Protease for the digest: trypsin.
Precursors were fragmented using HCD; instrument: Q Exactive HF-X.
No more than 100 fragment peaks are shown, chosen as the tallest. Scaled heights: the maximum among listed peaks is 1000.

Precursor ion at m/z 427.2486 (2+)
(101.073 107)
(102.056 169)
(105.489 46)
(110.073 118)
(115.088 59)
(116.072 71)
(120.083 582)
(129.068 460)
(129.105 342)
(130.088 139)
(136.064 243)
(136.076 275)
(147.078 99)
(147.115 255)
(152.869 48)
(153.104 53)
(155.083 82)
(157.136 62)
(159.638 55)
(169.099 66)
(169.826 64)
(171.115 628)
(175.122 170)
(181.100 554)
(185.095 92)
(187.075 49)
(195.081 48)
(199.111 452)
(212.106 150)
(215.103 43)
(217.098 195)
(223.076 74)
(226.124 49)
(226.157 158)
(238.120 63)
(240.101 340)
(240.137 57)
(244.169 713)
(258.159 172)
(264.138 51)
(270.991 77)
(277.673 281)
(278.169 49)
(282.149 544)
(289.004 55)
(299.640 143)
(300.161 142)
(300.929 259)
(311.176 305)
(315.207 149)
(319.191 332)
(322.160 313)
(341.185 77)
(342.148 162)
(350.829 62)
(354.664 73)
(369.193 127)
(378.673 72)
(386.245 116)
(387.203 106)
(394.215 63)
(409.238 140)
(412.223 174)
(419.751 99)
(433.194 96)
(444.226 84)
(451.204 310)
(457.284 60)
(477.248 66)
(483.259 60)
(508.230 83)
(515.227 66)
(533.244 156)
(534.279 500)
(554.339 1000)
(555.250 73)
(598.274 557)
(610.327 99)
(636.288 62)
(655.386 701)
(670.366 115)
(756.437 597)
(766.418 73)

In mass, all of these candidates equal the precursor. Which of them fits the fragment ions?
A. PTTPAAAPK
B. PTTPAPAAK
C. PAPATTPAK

A fits best. Matches among the b and y ions: 12 for A, 9 for B and 4 for C.

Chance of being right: 0.99
Peak assignments:
y1-18 129.105
y1-17 130.088
y1 147.115
internal PA 169.099
a2 171.115
b2-18 181.100
b2 199.111
y2-18 226.157
internal PAA 240.137
y2 244.169
y6^2+ 277.673
b3-18 282.149
b3 300.161
internal PAAA 311.176
y3 315.207
y7-18^2+ 319.191
internal TPAA 341.185
y4 386.245
y5 457.284
y6 554.339
b7 610.327
y7 655.386
y8 756.437